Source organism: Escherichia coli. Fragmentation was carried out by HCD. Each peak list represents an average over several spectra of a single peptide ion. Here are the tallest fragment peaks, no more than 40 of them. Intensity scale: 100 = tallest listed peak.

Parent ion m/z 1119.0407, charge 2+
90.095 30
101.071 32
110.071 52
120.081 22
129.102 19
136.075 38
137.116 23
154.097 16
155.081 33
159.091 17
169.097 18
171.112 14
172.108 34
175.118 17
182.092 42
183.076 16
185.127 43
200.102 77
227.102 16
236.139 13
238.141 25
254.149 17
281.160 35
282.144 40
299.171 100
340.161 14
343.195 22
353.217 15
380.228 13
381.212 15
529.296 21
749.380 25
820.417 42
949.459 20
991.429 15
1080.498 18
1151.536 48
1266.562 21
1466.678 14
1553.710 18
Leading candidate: QAVVSAQSSLDAMEAGYSVGTR(+10.01)
Match confidence: very strong
Mods: a heavy SILAC label on R22
Intensity explained: 67%
Protein match: Outer membrane protein TolC (tolC, P02930)
Stretches of unproven order: Q1-A2, V4-Q7, S9-L10, G16-Y17, S18-V19, G20-T21
Labelled peaks:
90.095 30 none
101.071 32 a1+
110.071 52 none
120.081 22 none
129.102 19 none
136.075 38 imm(Y)
137.116 23 none
154.097 16 none
155.081 33 none
159.091 17 none
169.097 18 none
171.112 14 internal AV
172.108 34 a2+
175.118 17 none
182.092 42 b2-H2O+
183.076 16 b2-NH3+
185.127 43 y1+
200.102 77 b2+
227.102 16 none
236.139 13 none
238.141 25 none
254.149 17 none
281.160 35 b3-H2O+
282.144 40 b3-NH3+
299.171 100 b3+
340.161 14 none
343.195 22 y3+
353.217 15 none
380.228 13 b4-H2O+
381.212 15 b4-NH3+
529.296 21 y5+
749.380 25 y7+
820.417 42 y8+
949.459 20 y9+
991.429 15 none
1080.498 18 y10+
1151.536 48 y11+
1266.562 21 y12+
1466.678 14 y14+
1553.710 18 y15+